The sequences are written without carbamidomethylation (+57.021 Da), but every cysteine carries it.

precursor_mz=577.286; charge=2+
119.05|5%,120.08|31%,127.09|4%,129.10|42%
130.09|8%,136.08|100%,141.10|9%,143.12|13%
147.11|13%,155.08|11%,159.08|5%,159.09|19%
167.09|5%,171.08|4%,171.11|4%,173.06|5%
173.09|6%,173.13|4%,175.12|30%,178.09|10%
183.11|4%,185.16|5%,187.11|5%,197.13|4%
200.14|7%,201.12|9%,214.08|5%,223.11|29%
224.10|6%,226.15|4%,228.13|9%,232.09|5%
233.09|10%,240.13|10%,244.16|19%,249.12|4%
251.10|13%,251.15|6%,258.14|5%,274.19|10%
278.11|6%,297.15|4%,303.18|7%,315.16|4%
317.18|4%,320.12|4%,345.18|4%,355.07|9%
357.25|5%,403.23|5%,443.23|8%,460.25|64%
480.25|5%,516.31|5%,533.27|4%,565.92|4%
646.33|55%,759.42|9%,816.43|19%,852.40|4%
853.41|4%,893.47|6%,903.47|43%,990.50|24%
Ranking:
1. YSSGLWPTSR (99%)
Mods: none
Share of listed intensity explained: 59%
Bonds covered: 7 of 9
Protein: Cyclopropane-fatty-acyl-phospholipid synthase (PTTT1_LOCUS42711, A0A8J9T3P2)
Taxon: Phaeodactylum tricornutum
Precursor neutral mass: 1152.557 Da
Peak assignments: 136.08 (immonium Y) | 460.25 (y4) | 646.33 (y5) | 903.47 (y8) | 175.12 (y1) | 223.11 (a2) | 990.50 (y9) | 816.43 (y7) | 159.09 (immonium W) | 251.10 (b2) | 143.12 (internal GL-CO) | 233.09 (b2-H2O) | 240.13 (internal SGL-H2O) | 759.42 (y6) | 443.23 (y4-NH3) | 214.08 (internal SSG-H2O) | 258.14 (internal SGL) | 232.09 (internal SSG) | 320.12 (b3-H2O) | 171.11 (internal GL) | 345.18 (internal SSGL)

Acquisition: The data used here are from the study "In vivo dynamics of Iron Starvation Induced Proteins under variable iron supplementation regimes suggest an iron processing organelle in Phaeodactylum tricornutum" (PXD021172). Sample from Phaeodactylum tricornutum. Sample details: material: cells. Digestion enzyme: trypsin. MS used: Q Exactive Plus.